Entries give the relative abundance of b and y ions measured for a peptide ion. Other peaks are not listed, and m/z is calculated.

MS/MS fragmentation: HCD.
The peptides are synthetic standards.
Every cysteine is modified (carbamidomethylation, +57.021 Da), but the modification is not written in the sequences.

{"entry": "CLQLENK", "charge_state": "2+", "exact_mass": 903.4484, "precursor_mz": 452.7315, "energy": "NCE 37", "ions": [[147.113,999,"y1"],[261.156,949,"y2"],[274.122,361,"b2"],[390.198,272,"y3"],[402.181,309,"b3"],[503.282,391,"y4"],[631.341,278,"y5"]]}

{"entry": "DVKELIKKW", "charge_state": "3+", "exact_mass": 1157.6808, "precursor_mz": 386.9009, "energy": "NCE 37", "ions": [[205.097,337,"y1"],[215.103,106,"b2"],[231.147,13,"y3^2"],[236.624,13,"b4^2"],[287.689,65,"y4^2"],[333.192,999,"y2"],[343.198,82,"b3"],[344.231,68,"y5^2"],[408.753,31,"y6^2"],[461.287,688,"y3"],[472.240,618,"b4"],[472.800,356,"y7^2"],[477.803,13,"b8^2"],[522.334,13,"y8^2"],[574.371,167,"y4"],[585.324,165,"b5"],[687.455,121,"y5"],[816.498,107,"y6"],[826.503,16,"b7"],[944.593,9,"y7"]]}

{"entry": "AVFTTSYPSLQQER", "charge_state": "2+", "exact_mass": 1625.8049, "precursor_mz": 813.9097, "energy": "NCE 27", "ions": [[171.113,67,"b2"],[175.119,25,"y1"],[318.181,30,"b3"],[419.229,45,"b4"],[432.220,33,"y3"],[560.279,35,"y4"],[760.395,43,"y6"],[857.448,999,"y7"],[1020.511,215,"y8"],[1107.543,309,"y9"],[1208.591,216,"y10"],[1309.638,118,"y11"],[1456.707,33,"y12"]]}

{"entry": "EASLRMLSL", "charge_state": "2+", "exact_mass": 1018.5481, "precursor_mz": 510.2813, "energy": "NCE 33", "ions": [[132.102,999,"y1"],[201.087,105,"b2"],[219.134,751,"y2"],[557.304,78,"b5"],[619.360,265,"y5"],[732.444,140,"y6"],[801.429,229,"b7"],[819.476,802,"y7"],[888.461,145,"b8"],[890.513,97,"y8"]]}

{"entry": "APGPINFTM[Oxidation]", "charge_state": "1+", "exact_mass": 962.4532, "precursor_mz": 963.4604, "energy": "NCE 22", "ions": [[267.101,42,"y2"],[414.169,33,"y3"],[436.255,390,"b5"],[528.212,173,"y4"],[550.298,281,"b6"],[697.367,517,"b7"],[738.349,247,"y6"],[795.371,999,"y7"],[798.414,462,"b8"],[892.423,311,"y8"]]}